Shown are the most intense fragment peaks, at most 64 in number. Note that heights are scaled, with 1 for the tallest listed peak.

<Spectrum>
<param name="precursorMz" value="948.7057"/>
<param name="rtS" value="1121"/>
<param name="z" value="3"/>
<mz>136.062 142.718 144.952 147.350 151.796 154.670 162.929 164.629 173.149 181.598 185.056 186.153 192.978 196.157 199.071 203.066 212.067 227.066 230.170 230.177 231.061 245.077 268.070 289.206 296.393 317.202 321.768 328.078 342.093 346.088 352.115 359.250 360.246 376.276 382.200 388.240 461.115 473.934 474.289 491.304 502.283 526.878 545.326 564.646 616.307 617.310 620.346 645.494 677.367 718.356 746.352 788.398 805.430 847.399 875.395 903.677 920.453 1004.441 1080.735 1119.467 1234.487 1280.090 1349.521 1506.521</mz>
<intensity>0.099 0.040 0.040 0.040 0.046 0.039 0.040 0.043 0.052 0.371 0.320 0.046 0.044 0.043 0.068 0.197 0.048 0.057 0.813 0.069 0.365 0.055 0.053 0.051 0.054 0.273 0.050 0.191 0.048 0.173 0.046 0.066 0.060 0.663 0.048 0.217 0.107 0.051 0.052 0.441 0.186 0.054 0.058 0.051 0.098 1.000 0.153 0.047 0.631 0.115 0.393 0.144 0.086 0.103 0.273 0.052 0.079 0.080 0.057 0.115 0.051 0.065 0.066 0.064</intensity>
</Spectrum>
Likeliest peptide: [TMT6plex]-SANDEEEDDDDDDDDDQGEDK[TMT6plex] [99%]
Mods: a TMT 6/10/11-plex tag on the N-terminus and a TMT 6/10/11-plex tag on K21 | Calculated mass: 2843.0902 Da | Precursor error: +1.8 ppm | Bond coverage: 16 of 20 | Residues the ladder does not order: none
Peak identities: 617.310 b4 | 230.170 tag ion | 376.276 y1 | 677.367 y4 | 491.304 y2 | 746.352 b5 | 231.061 int DD | 317.202 b1 | 875.395 b6 | 388.240 b2 | 203.066 int DD-CO | 502.283 b3 | 346.088 int DDD | 620.346 y3 | 788.398 y5-NH3 | 718.356 a5 | 1119.467 b8 | 461.115 int DDDD | 847.399 a6 | 805.430 y5 | 1004.441 b7 | 920.453 y6 | 1349.521 b10 | 359.250 y1-NH3 | 360.246 a2 | 227.066 int DE-H2O | 245.077 int DE | 474.289 a3 | 1234.487 b9 | 289.206 a1

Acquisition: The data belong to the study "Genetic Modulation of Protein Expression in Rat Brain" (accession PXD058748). The biological source of the sample is Rattus norvegicus. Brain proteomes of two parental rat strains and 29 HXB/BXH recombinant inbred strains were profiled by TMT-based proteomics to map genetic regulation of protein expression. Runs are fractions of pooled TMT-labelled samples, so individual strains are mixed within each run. Enzyme: trypsin. Measured on Orbitrap Fusion (HCD).